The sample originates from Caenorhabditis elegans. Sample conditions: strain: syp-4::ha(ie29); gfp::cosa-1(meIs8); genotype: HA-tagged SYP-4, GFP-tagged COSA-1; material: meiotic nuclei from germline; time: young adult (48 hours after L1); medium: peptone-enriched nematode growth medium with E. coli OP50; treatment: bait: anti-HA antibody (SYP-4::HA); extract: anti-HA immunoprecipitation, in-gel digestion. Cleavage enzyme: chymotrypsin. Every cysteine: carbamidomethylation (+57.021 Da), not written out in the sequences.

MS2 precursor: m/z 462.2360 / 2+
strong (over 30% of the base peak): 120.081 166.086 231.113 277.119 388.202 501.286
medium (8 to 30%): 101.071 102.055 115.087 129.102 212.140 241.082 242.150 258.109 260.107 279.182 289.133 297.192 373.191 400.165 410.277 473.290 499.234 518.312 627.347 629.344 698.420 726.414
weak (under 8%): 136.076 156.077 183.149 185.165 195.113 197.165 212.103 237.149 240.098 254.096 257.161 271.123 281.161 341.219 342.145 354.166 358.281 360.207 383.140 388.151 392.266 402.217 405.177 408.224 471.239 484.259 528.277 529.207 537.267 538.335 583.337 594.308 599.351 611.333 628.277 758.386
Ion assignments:
166.086  y1 +F
289.133  b2 +KC
388.202  b3 +V
501.286  b4 +L
629.344  b5 +Q
758.386  b6 +E
277.119  y2-H2O
405.177  y3-H2O
271.123  b2-H2O
484.259  b4-NH3
611.333  b5-H2O
360.207  a3
473.290  a4
240.098  int QE-H2O
242.150  int LQ
258.109  int QE
260.107  int CV
341.219  int VLQ
373.191  int CVL
101.071  Imm-Q
102.055  Imm-E
120.081  Imm-F
Potential peptides:
  KCVLQEF (more likely than not)
  KCVIQEF (less likely)
The sequence fits with Ile and with Leu.
Observed mass: 922.457 Da